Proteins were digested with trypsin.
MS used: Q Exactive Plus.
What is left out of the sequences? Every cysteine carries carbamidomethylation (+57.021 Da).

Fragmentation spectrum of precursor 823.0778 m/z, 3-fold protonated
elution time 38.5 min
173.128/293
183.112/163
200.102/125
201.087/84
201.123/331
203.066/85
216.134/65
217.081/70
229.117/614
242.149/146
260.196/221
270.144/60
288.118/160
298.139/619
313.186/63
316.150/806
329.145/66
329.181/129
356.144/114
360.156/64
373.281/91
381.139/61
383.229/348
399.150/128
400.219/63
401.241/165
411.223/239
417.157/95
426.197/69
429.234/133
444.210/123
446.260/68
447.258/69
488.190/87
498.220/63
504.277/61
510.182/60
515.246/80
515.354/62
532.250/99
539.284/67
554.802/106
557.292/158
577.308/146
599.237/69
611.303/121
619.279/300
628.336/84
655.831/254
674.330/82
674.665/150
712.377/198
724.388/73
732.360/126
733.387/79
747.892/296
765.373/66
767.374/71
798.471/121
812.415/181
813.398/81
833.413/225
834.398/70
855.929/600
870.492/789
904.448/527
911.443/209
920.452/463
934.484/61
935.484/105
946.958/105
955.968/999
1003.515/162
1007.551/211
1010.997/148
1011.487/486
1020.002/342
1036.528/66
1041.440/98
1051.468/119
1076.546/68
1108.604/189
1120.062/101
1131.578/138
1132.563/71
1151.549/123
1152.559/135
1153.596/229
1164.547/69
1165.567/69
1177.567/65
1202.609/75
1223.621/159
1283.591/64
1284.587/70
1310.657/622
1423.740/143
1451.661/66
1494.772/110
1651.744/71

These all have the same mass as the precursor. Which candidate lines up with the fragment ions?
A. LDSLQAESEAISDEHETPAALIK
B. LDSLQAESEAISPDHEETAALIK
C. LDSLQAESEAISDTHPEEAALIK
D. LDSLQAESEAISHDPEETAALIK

Option C. Series b and y, matched ions: 25 for A, 23 for B, 27 for C and 23 for D.

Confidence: very high
Explained peaks: {"y2": 260.196, "y3": 373.281, "y5": 515.354, "y8": 870.492, "y9": 1007.551, "y9 2+": 504.277, "y10": 1108.604, "y10 2+": 554.802, "y11": 1223.621, "y12": 1310.657, "y12 2+": 655.831, "y13": 1423.740, "y13 2+": 712.377, "y14": 1494.772, "y14 2+": 747.892, "y15 2+": 812.415, "y16 2+": 855.929, "y17 2+": 920.452, "y18 2+": 955.968, "y19 2+": 1020.002, "y20 2+": 1076.546, "y21 2+": 1120.062, "y22 2+": 1177.567, "b2": 229.117, "b3": 316.150, "b4": 429.234, "b5": 557.292, "y17-H2O 2+": 911.443, "y18-H2O 2+": 946.958, "y19-H2O 2+": 1010.997, "y19-NH3 2+": 1011.487, "b3-H2O": 298.139, "b4-H2O": 411.223, "b5-H2O": 539.284, "b6-NH3": 611.303, "a2": 201.123, "a4": 401.241, "internal QA": 200.102, "internal AE": 201.087, "internal DS": 203.066, "internal ES": 217.081, "internal LQ": 242.149, "internal AES": 288.118, "internal LQA": 313.186, "internal QAE": 329.145, "internal SLQ": 329.181, "internal PEE": 356.144, "internal SLQA": 400.219, "internal DSLQ": 444.210, "internal PEEAA": 498.220}
Probable co-eluting peptide: ALSKPVTTPEEIAQVATISANGDR [z=3] - y5 532.250, y6 619.279, y7 732.360, b8 798.471, y8 833.413, y9 904.448, y10 1003.515, y11 1131.578, y12 1202.609